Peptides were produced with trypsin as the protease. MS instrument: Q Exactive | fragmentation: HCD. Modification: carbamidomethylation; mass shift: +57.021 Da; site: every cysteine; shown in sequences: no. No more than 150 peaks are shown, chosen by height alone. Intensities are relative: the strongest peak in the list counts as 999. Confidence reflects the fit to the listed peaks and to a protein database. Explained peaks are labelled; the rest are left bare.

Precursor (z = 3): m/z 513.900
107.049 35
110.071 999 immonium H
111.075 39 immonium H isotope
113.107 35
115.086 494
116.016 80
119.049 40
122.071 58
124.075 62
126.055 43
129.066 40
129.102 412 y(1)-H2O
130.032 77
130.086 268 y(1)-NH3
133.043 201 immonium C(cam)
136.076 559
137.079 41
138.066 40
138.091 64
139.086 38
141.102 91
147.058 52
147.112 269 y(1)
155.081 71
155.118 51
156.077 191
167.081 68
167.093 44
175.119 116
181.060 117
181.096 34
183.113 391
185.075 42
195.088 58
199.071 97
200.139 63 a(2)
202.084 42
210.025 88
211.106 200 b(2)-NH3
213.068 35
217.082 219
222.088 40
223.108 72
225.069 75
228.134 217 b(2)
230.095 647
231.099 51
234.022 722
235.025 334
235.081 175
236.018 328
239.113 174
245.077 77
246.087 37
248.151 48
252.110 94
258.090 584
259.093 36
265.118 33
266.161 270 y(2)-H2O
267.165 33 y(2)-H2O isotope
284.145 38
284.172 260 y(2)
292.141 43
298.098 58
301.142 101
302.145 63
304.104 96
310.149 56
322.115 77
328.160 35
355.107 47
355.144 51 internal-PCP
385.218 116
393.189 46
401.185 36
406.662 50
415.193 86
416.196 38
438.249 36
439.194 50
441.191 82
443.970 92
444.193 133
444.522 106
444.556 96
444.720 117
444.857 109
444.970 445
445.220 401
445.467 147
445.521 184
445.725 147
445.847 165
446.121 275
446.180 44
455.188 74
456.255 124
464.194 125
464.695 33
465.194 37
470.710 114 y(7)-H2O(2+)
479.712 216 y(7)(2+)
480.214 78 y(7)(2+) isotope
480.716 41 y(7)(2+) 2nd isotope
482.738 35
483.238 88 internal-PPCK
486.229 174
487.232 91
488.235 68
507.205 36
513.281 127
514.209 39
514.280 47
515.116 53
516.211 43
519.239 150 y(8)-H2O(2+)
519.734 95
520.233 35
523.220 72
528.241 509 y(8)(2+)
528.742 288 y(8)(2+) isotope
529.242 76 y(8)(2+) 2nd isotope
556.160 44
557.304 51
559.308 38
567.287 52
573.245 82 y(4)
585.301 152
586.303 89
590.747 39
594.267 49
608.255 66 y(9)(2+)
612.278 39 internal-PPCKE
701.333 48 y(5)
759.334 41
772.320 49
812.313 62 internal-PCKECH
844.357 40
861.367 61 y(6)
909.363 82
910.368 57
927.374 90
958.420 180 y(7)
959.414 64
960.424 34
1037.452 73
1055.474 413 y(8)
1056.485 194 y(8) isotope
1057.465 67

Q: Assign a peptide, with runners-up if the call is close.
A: INPCPPCKECHK, probability 0.99

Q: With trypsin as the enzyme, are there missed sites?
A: 1 missed: after K8.

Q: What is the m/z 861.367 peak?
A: The identity of the m/z 861.367 peak is y(6): the last 6 residues (CKECHK), charge 1+.